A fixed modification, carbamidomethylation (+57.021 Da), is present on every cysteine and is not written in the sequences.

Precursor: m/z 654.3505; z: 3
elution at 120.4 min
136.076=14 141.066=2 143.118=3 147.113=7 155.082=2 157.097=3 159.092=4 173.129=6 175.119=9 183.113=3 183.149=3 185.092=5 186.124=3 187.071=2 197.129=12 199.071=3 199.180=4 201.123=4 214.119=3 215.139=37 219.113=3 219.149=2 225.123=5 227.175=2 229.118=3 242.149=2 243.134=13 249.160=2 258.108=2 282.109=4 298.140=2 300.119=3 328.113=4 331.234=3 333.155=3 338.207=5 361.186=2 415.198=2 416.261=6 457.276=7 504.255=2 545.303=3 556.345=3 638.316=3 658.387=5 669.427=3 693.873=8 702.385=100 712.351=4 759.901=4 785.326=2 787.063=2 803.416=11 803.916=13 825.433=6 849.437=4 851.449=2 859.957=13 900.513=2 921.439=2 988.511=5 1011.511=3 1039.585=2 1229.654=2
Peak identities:
| m/z | ion |
|---|---|
| 175.119 | y1 |
| 416.261 | y3 |
| 545.303 | y4 |
| 658.387 | y5 |
| 900.513 | y7 |
| 702.385 | y11^2+ |
| 759.901 | y12^2+ |
| 803.416 | y13^2+ |
| 859.957 | y14^2+ |
| 243.134 | b2 |
| 1039.585 | y8-NH3 |
| 693.873 | y11-NH3^2+ |
| 851.449 | y14-NH3^2+ |
| 225.123 | b2-H2O |
| 338.207 | b3-H2O |
| 215.139 | a2 |
| 157.097 | PS-CO internal |
| 173.129 | LS-CO internal |
| 183.113 | LS-H2O internal |
| 185.092 | PS internal |
| 199.180 | LL-CO internal |
| 201.123 | LS internal |
| 227.175 | LL internal |
| 242.149 | QL internal |
| 258.108 | EQ internal |
| 282.109 | SDP-H2O internal |
| 300.119 | SDP internal |
| 504.255 | PSYR internal |
| 136.076 | Imm-Y |
| 803.916 | y13^2+ M+1 |
ID: ELLSDPSYRELLEQLR
P(correct): 0.99
Mods: none; Mass error: +1.6 ppm; Cleavages seen: 9 of 15; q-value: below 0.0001; Taxon: Dicentrarchus labrax; Precursor neutral mass: 1960.030 Da

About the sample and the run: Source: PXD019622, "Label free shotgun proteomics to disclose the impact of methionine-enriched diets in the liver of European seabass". The material is from Dicentrarchus labrax. Sample details: material: liver; time: 85 days of feeding. Enzyme used for proteolysis: trypsin. Spectra were acquired on Q Exactive.